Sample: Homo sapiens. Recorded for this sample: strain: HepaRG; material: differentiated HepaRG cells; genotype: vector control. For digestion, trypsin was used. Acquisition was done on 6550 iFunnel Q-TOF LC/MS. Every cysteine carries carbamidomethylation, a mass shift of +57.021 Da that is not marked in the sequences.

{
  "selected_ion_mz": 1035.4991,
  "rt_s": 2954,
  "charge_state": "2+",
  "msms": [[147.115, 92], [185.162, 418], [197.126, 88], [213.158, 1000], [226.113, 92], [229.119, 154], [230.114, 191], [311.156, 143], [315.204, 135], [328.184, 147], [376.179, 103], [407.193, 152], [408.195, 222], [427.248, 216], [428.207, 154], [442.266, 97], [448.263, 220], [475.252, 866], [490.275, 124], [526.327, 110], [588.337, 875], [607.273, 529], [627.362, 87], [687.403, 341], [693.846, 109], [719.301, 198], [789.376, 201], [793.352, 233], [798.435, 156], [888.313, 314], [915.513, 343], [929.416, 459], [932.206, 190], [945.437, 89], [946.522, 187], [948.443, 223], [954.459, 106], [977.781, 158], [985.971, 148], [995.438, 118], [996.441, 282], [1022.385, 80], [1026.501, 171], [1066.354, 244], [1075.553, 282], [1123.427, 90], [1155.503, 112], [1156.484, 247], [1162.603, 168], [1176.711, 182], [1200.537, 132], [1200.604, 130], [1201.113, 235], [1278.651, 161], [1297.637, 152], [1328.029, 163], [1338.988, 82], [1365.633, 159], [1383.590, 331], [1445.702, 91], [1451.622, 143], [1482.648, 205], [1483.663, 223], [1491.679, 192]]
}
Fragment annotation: y1 +K at 147.115; y3 +ME at 407.193; y5 +EA at 607.273; y6 +W at 793.352; y8 +TT at 995.438; y11 +DLC at 1383.590; y12 +V at 1482.648; y15²⁺ +FDI at 929.416; y16²⁺ +I at 985.971; b2 +VI at 213.158; b4 +FD at 475.252; b5 +I at 588.337; b6 +V at 687.403; b8 +DL at 915.513; b9 +C at 1075.553; y13-H2O²⁺ at 789.376; b12-H2O at 1445.702; a2 at 185.162; p-H2O²⁺ at 1026.501; int. DI at 229.119; int. DIV at 328.184; y12 M+1 at 1483.663
First choice: VIFDIVDLCTTWEAMEK [0.99]
Precursor mass error: -0.6 ppm; Explained intensity: 53%; Bonds covered: 11 of 16; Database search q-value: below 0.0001; From protein: Aldo-keto reductase family 1 member C3 (AKR1C3, P42330); Position in protein: 137-153; Residues the ladder does not order: F3-D4, D7-L8, E13-A14, M15-E16